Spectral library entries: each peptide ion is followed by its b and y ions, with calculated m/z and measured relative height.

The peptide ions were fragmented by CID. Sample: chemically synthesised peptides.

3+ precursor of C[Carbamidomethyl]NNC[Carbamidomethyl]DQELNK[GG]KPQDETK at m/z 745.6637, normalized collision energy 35
248.160 14 y2
275.081 11 b2
359.174 13 y6^2
377.203 12 y3
389.124 11 b3
423.222 11 y7^2
492.230 7 y4
544.291 16 y8^2
549.154 9 b4
601.312 36 y9^2
620.289 4 y5
657.854 41 y10^2
664.181 21 b5
695.777 8 b10^2
717.341 100 y6
722.376 34 y11^2
786.405 43 y12^2
792.240 3 b6
808.351 2 b12^2
843.918 77 y13^2
845.436 23 y7
872.380 5 b13^2
921.283 22 b7
923.934 86 y14^2
929.894 21 b14^2
980.955 93 y15^2
994.415 36 b15^2
1034.367 6 b8
1037.977 24 y16^2
1044.939 10 b16^2
1087.574 3 y8
1148.410 5 b9
1201.617 4 y9
1390.547 4 b10

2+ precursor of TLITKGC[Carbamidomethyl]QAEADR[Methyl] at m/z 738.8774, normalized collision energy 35
215.139 3 b2
328.223 4 b3
375.199 5 y3
429.271 6 b4
504.241 5 y4
524.746 12 y9^2
557.366 3 b5
575.278 38 y5
614.387 4 b6
631.812 32 y11^2
688.354 5 y12^2
703.337 8 y6
774.418 2 b7
863.368 11 y7
902.476 4 b8
920.389 100 y8
973.514 2 b9
1048.484 17 y9
1102.556 5 b10
1149.532 19 y10
1262.616 5 y11
1288.620 9 b12

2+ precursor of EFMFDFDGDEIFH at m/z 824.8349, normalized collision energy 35
277.118 9 b2
303.145 11 y2
408.159 8 b3
416.229 11 y3
545.272 16 y4
547.725 1 y9^2
555.227 10 b4
621.259 14 y10^2
660.299 29 y5
670.254 16 b5
686.779 32 y11^2
717.320 54 y6
760.314 10 y12^2
817.323 6 b6
832.347 31 y7
932.349 19 b7
979.416 70 y8
989.371 4 b8
1094.443 100 y9
1104.398 12 b9
1233.440 8 b10
1241.511 51 y10
1346.525 6 b11
1372.551 21 y11
1493.593 15 b12

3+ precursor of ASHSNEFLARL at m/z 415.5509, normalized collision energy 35
132.102 4 y1
236.666 15 y4^2
249.109 2 b5^2
288.203 5 y2
296.135 6 b3
310.200 26 y5^2
313.630 19 b6^2
359.240 75 y3
374.721 4 y6^2
383.167 3 b4
387.164 81 b7^2
443.706 41 b8^2
472.324 100 y4
479.225 3 b9^2
497.210 3 b5
557.275 15 b10^2
587.304 2 y10^2
619.393 17 y5
626.253 19 b6
773.321 12 b7

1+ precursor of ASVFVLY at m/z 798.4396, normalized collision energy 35
295.165 3 y2
394.234 2 y3
405.213 6 b4
504.282 44 b5
541.302 5 y4
617.366 100 b6
640.370 3 y5

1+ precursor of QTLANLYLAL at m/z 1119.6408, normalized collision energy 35
641.362 6 b6
706.413 2 y6
777.451 1 y7
804.425 12 b7
890.535 2 y8
917.509 46 b8
988.546 100 b9
991.582 3 y9

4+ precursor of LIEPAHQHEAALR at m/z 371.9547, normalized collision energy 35
215.642 8 y4^2
227.175 21 b2
321.170 4 y8^3
352.514 8 b9^3
359.240 8 y3
377.200 29 y10^3
420.214 75 y11^3
430.277 8 y4
457.909 100 y12^3
463.746 8 b8^2
516.770 4 y9^2
565.297 46 y10^2

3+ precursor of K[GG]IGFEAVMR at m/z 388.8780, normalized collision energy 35
175.119 13 y1
203.118 21 y3^2
207.129 2 b3^2
238.636 41 y4^2
280.663 9 b4^2
303.157 6 y5^2
306.159 99 y2
345.184 74 b5^2
356.229 19 b2
376.692 19 y6^2
380.703 81 b6^2
405.228 100 y3
413.251 9 b3
430.237 68 b7^2
461.744 2 y8^2
476.265 92 y4
495.758 6 b8^2
560.319 19 b4
605.308 7 y5
689.362 28 b5
760.399 24 b6

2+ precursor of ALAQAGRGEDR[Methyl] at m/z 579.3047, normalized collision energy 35
185.128 6 b2
189.135 33 y1
256.166 5 b3
304.162 61 y2
323.667 2 y5^2
352.178 1 y6^2
384.224 3 b4
387.696 4 y7^2
427.728 1 b9^2
433.204 2 y3
451.726 2 y8^2
455.261 3 b5
485.241 1 b10^2
487.244 8 y9^2
490.226 13 y4
512.283 1 b6
543.786 4 y10^2
668.384 8 b7
703.348 1 y6
725.405 4 b8
774.385 1 y7
854.448 100 b9
969.475 90 b10

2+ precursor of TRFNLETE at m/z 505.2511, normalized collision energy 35
148.060 8 y1
249.108 66 y2
258.156 7 b2
378.151 12 y3
381.201 2 b6^2
405.224 3 b3
431.725 24 b7^2
491.235 6 y4
519.267 8 b4
605.278 2 y5
632.352 32 b5
752.346 10 y6
761.394 100 b6
862.442 47 b7